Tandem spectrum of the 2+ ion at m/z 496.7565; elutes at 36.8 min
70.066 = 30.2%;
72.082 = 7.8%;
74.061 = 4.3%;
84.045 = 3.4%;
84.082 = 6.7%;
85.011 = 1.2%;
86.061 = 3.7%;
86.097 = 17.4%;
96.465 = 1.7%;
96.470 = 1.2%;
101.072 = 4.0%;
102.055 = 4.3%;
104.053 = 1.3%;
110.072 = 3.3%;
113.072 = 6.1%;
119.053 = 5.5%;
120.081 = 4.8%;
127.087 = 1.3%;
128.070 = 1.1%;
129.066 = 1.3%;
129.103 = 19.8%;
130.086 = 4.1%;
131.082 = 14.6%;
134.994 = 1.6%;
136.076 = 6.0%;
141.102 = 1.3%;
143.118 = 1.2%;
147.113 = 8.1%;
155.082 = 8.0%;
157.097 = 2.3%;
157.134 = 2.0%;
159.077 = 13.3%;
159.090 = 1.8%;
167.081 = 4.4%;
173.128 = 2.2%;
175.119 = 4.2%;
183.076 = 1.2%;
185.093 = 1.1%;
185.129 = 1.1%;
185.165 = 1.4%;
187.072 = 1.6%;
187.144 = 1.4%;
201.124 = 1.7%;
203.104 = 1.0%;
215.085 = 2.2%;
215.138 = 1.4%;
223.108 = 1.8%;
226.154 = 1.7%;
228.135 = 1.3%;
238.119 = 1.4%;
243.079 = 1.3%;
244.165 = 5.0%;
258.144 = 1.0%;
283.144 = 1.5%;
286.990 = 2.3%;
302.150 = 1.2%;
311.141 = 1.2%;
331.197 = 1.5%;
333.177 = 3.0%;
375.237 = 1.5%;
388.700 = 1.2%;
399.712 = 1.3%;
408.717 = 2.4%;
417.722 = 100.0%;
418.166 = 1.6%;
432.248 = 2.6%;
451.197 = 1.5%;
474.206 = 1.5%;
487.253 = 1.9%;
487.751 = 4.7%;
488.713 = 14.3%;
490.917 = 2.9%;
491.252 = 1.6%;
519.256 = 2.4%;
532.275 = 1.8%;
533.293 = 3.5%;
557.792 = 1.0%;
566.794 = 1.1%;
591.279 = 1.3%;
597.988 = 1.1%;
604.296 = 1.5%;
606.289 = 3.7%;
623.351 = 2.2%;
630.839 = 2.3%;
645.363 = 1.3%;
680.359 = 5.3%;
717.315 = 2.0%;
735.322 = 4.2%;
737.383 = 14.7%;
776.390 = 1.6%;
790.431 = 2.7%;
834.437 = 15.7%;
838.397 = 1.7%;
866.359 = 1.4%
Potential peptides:
* GTPGFTTSPK, probability 99%
Theoretical neutral mass: 991.4975 Da
Bonds covered: 8 of 9
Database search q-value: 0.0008
Source protein: Isovaleryl-CoA dehydrogenase, mitochondrial (WBGene00091109, A0A2A6BHY0)
Location: 230-239
Taxon: Pristionchus pacificus
Observed mass: 991.498 Da
Order taken from the database: G1-T2
Ions assigned: 70.066 imm. P; 74.061 imm. T; 84.082 imm. K-NH3; 120.081 imm. F; 127.087 int(PG-CO); 129.103 y1-H2O; 130.086 y1-NH3; 131.082 a2; 147.113 y1; 155.082 int(PG); 157.097 int(SP-CO); 159.077 b2; 167.081 int(SP-H2O); 185.093 int(SP); 203.104 int(TT); 226.154 y2-H2O; 228.135 a3; 238.119 b3-H2O; 244.165 y2; 258.144 y5-H2O^2+; 302.150 int(PGF); 331.197 y3; 408.717 y8-H2O^2+; 417.722 y8^2+; 432.248 y4; 487.751 precursor-H2O^2+; 533.293 y5; 591.279 int(PGFTTS); 680.359 y6; 737.383 y7; 834.437 y8

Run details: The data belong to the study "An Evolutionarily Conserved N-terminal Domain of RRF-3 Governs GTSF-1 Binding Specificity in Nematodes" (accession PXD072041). The study covers Caenorhabditis briggsae and Pristionchus pacificus. Gravid adult lysate immunoprecipitation; short SDS-PAGE run, in-gel trypsin digestion, StageTip desalting; nano-LC C18 94 min gradient on Q Exactive Plus, top 10 data-dependent acquisition, label-free quantification with MaxQuant. Sample conditions: material: whole animals (gravid adults); genotype: wild type; treatment: IgG control (rabbit IgG); time: adult; extract: immunoprecipitation. Digestion was done with trypsin. Mass spectrometer Q Exactive Plus, fragmentation HCD.